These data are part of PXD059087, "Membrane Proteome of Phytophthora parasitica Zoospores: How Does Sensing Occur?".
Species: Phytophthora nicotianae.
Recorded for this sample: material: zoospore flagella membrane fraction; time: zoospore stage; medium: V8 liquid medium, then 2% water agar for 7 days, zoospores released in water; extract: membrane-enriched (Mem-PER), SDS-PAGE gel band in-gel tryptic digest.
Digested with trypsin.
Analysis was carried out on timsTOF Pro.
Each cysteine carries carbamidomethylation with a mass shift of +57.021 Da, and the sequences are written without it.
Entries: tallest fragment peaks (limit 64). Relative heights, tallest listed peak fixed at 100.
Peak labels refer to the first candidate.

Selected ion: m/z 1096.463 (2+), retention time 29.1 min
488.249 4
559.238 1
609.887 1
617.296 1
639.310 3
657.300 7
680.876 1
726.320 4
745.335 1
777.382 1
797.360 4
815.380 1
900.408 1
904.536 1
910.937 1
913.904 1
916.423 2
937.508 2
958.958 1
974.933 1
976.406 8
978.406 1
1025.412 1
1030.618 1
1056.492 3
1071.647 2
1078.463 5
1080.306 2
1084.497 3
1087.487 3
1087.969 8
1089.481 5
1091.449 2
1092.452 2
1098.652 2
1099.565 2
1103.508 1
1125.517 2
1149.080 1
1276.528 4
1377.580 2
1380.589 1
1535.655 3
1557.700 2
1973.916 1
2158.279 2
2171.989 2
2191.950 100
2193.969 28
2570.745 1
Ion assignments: 488.249 is y(4) | 617.296 is y(5) | 976.406 is y(8) | 1276.528 is y(10) | 1377.580 is y(11) | 1535.655 is y(13) | 974.933 is y(16)(2+) | 657.300 is b(5) | 815.380 is b(7) | 916.423 is b(8) | 726.320 is b(6)-18 | 797.360 is b(7)-18 | 1084.497 is b(9)-18 | 1087.487 is precursor-18(2+) | 1087.969 is precursor-17(2+) | 2191.950 is precursor
ID: ENWQVSATWNPDM[+15.9949]EPDTR (prob. 90%)
Modifications: oxidation on M13; Formula: C93H134N26O34S; Calculated mass: 2190.9276 Da; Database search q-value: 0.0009; Residues whose order the peaks leave open: E1-N2, W3-V5, S6-A7, W9-N10, P11-M13, P15-R18